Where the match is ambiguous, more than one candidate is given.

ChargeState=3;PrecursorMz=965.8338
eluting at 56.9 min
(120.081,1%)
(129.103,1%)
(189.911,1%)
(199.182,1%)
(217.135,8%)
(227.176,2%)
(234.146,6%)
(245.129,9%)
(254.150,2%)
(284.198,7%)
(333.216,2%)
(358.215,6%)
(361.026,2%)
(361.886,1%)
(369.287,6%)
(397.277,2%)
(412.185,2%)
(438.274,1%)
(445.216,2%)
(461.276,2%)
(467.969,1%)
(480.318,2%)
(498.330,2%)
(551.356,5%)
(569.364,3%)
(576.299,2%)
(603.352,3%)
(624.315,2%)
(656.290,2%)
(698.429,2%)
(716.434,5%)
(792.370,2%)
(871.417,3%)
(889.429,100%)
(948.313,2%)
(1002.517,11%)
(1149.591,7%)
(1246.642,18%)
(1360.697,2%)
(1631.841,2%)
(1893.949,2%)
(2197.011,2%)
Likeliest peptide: LLGLTAFGTTSSATVNNPFLPSEDQVSK selected as M+1
Match confidence: 0.90
Molecular formula: C128H204N32O44; Intensity explained: 92%; Protein's organism: Homo sapiens
Peak annotations: 234.146 = y2, 333.216 = y3, 461.276 = y4, 576.299 = y5, 792.370 = y7, 889.429 = y8, 445.216 = y8++, 1002.517 = y9, 1149.591 = y10, 1246.642 = y11, 1360.697 = y12, 227.176 = b2, 284.198 = b3, 397.277 = b4, 498.330 = b5, 569.364 = b6, 716.434 = b7, 129.103 = y1-H2O, 871.417 = y8-H2O, 480.318 = b5-H2O, 551.356 = b6-H2O, 698.429 = b7-H2O, 1631.841 = b17-NH3, 199.182 = a2, 369.287 = a4, 217.135 = internal PF-CO, 245.129 = internal PF, 358.215 = internal PFL, 656.290 = internal PSEDQV, 120.081 = imm. F

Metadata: The sample derives from Homo sapiens. Digestion was done with trypsin. Precursors were fragmented using HCD.